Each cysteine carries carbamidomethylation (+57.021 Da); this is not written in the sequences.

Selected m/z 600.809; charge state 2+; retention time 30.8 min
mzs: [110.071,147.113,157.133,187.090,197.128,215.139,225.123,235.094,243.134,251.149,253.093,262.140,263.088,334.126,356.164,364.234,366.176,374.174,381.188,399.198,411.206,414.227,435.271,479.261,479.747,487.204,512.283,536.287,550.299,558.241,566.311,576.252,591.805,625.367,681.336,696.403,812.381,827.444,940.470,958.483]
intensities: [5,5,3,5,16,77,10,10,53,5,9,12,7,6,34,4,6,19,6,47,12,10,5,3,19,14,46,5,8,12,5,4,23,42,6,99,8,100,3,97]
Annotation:
110.07: imm H
147.11: y1
215.14: a2
225.12: b2-H2O
235.09: MM-CO internal
243.13: b2
251.15: LH internal
253.09: HD internal
262.14: y2
263.09: MM internal
334.13: MMA internal
356.16: b3-H2O
364.23: ILH internal
366.18: LHD internal
374.17: b3
381.19: y3-H2O
399.20: y3
414.23: y7++
435.27: AILH internal
479.26: ILHD internal
479.75: y8++
487.20: b4-H2O
512.28: y4
536.29: y9++
558.24: b5-H2O
576.25: b5
591.81: precursor-H2O++
625.37: y5
696.40: y6
827.44: y7
940.47: y8-H2O
958.48: y8
Best match: ELMMAILHDK
P(correct): 0.99
PTMs: none
Chemical formula: C52H89N13O15S2
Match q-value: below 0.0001
Source protein: Glutathione-independent formaldehyde dehydrogenase (fdhA, A0A0D8FW21)
Organism: Ferrimicrobium acidiphilum
Measured neutral mass: 1199.603 Da
Stretches of unproven order: none

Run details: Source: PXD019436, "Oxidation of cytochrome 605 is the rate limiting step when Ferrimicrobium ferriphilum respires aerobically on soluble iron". Sample organism: Ferrimicrobium acidiphilum DSM 19497. Conditions of this sample: strain: DSM 19497; material: cells. Protease for the digest: trypsin. Fragmentation by HCD; spectra measured on Orbitrap Fusion.